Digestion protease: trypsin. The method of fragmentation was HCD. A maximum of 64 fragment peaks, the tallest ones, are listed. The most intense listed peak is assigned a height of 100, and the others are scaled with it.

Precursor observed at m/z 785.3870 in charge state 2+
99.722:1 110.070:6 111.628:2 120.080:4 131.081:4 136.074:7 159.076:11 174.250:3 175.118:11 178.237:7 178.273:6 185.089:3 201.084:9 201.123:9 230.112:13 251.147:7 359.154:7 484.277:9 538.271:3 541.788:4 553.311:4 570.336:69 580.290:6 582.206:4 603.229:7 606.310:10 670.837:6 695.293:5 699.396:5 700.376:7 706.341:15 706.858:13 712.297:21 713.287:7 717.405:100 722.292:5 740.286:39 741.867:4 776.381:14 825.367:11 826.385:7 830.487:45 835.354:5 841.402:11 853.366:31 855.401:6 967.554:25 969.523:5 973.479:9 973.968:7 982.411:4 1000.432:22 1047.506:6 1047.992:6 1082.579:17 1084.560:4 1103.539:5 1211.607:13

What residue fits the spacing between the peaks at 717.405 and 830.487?
The gap amounts to 113.082; the matching residue is leucine or isoleucine (L/I) at residue mass 113.084.

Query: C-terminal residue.
Arginine, written R.

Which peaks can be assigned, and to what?
110.07 → imm. H
120.08 → imm. F
131.08 → a_2
159.08 → b_2
175.12 → y_1
201.08 → AE internal
230.11 → b_3
251.15 → HI internal
359.15 → b_4
484.28 → y_8++
541.79 → y_9++
553.31 → y_5-NH3
570.34 → y_5
603.23 → b_6
606.31 → y_10++
670.84 → y_11++
700.38 → y_6-NH3
706.34 → y_12++
717.41 → y_6
740.29 → b_7
741.87 → y_13++
776.38 → precursor-H2O++
825.37 → a_8
830.49 → y_7
835.35 → b_8-H2O
853.37 → b_8
967.55 → y_8
982.41 → b_9-H2O
1000.43 → b_9
1082.58 → y_9
1211.61 → y_10

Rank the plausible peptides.
SAAEEDHIFPANLR (prob. 99%)

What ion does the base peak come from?
Identity of m/z 717.405: y_6 - the last 6 residues (FPANLR), charge 1+.